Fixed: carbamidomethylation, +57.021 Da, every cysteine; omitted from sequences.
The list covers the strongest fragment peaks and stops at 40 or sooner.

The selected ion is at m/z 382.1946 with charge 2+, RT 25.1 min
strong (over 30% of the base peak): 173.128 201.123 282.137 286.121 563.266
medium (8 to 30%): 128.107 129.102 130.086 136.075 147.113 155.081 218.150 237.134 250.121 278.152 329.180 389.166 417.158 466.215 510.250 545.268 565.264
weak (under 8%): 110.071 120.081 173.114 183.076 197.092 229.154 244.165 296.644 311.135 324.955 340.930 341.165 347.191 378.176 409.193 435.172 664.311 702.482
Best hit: VTPGMMK
Confidence: 99%
Modified residues: none
Formula: C32H58N8O9S2
Mass error: -2.8 ppm
Intensity explained: 66%
Protein: Thioredoxin domain-containing protein 3 (NME8, Q8N427)
Observed mass: 762.375 Da
Annotation: 147.113 (y1), 278.152 (y2), 409.193 (y3), 466.215 (y4), 563.266 (y5), 282.137 (y5++), 664.311 (y6), 201.123 (b2), 129.102 (y1-H2O), 130.086 (y1-NH3), 173.128 (a2), 155.081 (internal-PG), 286.121 (internal-PGM)

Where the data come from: Species of origin: Homo sapiens. Ion dissociation was performed by HCD.